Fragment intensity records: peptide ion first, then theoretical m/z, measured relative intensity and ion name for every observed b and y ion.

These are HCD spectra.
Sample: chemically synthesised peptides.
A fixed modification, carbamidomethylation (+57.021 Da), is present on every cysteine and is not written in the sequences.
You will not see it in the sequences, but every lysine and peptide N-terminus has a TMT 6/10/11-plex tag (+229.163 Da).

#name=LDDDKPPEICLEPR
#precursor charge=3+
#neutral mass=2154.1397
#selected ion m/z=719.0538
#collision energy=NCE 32
|| # || mz || Int. % || assignment ||
|| 1 || 175.12 || 19 || y1 ||
|| 2 || 272.17 || 100 || y2 ||
|| 3 || 343.25 || 14 || b1 ||
|| 4 || 458.28 || 15 || b2 ||
|| 5 || 507.26 || 3 || y8++ ||
|| 6 || 514.30 || 3 || y4 ||
|| 7 || 523.30 || 33 || b5++ ||
|| 8 || 555.78 || 7 || y9++ ||
|| 9 || 571.83 || 9 || b6++ ||
|| 10 || 573.31 || 24 || b3 ||
|| 11 || 684.87 || 20 || b8++ ||
|| 12 || 688.34 || 54 || b4 ||
|| 13 || 734.41 || 61 || y10++ ||
|| 14 || 741.42 || 13 || b9++ ||
|| 15 || 787.41 || 10 || y6 ||
|| 16 || 791.93 || 18 || y11++ ||
|| 17 || 821.43 || 19 || b10++ ||
|| 18 || 849.44 || 10 || y12++ ||
|| 19 || 877.97 || 15 || b11++ ||
|| 20 || 906.95 || 8 || y13++ ||
|| 21 || 942.49 || 61 || b12++ ||
|| 22 || 991.02 || 9 || b13++ ||
|| 23 || 1013.51 || 6 || y8 ||
|| 24 || 1045.59 || 4 || b5 ||
|| 25 || 1110.56 || 14 || y9 ||

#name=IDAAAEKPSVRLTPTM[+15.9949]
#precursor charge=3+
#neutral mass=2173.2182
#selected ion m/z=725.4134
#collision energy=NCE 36
|| # || mz || Int. % || assignment ||
|| 1 || 166.05 || 22 || y1 ||
|| 2 || 267.10 || 11 || y2 ||
|| 3 || 343.25 || 39 || b1 ||
|| 4 || 364.15 || 33 || y3 ||
|| 5 || 458.28 || 89 || b2 ||
|| 6 || 529.32 || 22 || b3 ||
|| 7 || 579.35 || 100 || b7++ ||
|| 8 || 600.36 || 22 || b4 ||
|| 9 || 671.39 || 39 || b5 ||
|| 10 || 687.90 || 11 || y10++ ||
|| 11 || 720.93 || 22 || b10++ ||
|| 12 || 798.98 || 6 || b11++ ||
|| 13 || 800.44 || 22 || b6 ||
|| 14 || 1017.54 || 11 || y9 ||

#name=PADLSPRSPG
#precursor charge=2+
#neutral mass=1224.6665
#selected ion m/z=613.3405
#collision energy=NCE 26
|| # || mz || Int. % || assignment ||
|| 1 || 173.09 || 9 || y2 ||
|| 2 || 260.12 || 5 || y3 ||
|| 3 || 398.26 || 4 || b2 ||
|| 4 || 483.78 || 28 || b7++ ||
|| 5 || 513.29 || 90 || b3 ||
|| 6 || 527.30 || 22 || b8++ ||
|| 7 || 575.82 || 3 || b9++ ||
|| 8 || 600.31 || 9 || y6 ||
|| 9 || 626.37 || 6 || b4 ||
|| 10 || 713.39 || 100 || y7 ||
|| 11 || 828.42 || 4 || y8 ||
|| 12 || 899.46 || 4 || y9 ||

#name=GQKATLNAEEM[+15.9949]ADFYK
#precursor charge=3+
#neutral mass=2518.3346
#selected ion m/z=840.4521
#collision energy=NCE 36
|| # || mz || Int. % || assignment ||
|| 1 || 287.19 || 3 || b1 ||
|| 2 || 376.28 || 39 || y1 ||
|| 3 || 386.76 || 6 || b3++ ||
|| 4 || 415.25 || 4 || b2 ||
|| 5 || 422.28 || 10 || b4++ ||
|| 6 || 472.80 || 29 || b5++ ||
|| 7 || 529.34 || 20 || b6++ ||
|| 8 || 539.34 || 33 || y2 ||
|| 9 || 586.36 || 59 || b7++ ||
|| 10 || 621.88 || 33 || b8++ ||
|| 11 || 686.41 || 100 || y3 ||
|| 12 || 750.92 || 47 || b10++ ||
|| 13 || 772.51 || 4 || b3 ||
|| 14 || 801.43 || 26 || y4 ||
|| 15 || 824.44 || 7 || b11++ ||
|| 16 || 843.55 || 6 || b4 ||
|| 17 || 859.96 || 2 || b12++ ||
|| 18 || 872.47 || 24 || y5 ||
|| 19 || 917.47 || 7 || b13++ ||
|| 20 || 944.59 || 6 || b5 ||
|| 21 || 991.01 || 1 || b14++ ||
|| 22 || 1019.51 || 3 || y6 ||
|| 23 || 1057.68 || 5 || b6 ||
|| 24 || 1148.55 || 2 || y7 ||
|| 25 || 1171.72 || 7 || b7 ||
|| 26 || 1242.76 || 3 || b8 ||
|| 27 || 1277.59 || 1 || y8 ||
|| 28 || 1371.80 || 4 || b9 ||
|| 29 || 1500.84 || 2 || b10 ||